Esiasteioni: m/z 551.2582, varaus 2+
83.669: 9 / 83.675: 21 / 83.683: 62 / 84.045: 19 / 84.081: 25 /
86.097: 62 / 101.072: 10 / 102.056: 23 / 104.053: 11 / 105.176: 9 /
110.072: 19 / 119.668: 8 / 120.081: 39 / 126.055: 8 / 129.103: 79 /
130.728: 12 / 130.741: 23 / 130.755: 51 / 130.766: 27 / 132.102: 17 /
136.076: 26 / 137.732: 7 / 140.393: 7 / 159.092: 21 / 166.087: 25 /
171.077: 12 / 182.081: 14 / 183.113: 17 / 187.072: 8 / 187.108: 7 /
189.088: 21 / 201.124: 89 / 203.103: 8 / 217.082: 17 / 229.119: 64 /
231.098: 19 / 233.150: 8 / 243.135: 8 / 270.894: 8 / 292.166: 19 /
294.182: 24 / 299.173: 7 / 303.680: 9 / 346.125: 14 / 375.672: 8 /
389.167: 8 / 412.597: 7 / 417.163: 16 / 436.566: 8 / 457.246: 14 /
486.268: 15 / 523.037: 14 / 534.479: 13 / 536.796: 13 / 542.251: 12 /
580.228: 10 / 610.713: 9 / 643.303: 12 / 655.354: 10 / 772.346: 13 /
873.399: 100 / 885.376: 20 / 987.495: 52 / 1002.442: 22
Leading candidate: VETEDAYKF - 99%
PTMs: none; Chemical formula: C50H72N10O18; Calculated mass: 1100.5026 Da; Precursor error: -0.7 ppm; Observed mass: 1100.502 Da; Residues the ladder does not order: D5-A6
Ions assigned:
m/z 166.09: y1
m/z 294.18: y2
m/z 457.25: y3
m/z 643.30: y5
m/z 772.35: y6
m/z 873.40: y7
m/z 1002.44: y8
m/z 229.12: b2
m/z 201.12: a2
m/z 542.25: prec-H2O++
m/z 346.13: TED internal
m/z 417.16: TEDA internal
m/z 84.05: immonium E-H2O
m/z 84.08: immonium K-NH3
m/z 102.06: immonium E
m/z 120.08: immonium F
m/z 136.08: immonium Y

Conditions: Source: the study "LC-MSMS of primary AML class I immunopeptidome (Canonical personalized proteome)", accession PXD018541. Derived from Homo sapiens. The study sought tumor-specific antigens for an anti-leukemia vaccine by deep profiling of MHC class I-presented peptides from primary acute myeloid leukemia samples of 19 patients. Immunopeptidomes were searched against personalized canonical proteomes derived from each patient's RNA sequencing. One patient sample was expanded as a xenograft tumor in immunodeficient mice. Conditions of this sample: material: xenograft tumor from NSG mouse; clinical group: acute myeloid leukemia; extract: MHC class I peptides. The peptides were not produced by a protease digestion step. For these measurements the instrument was Q Exactive HF.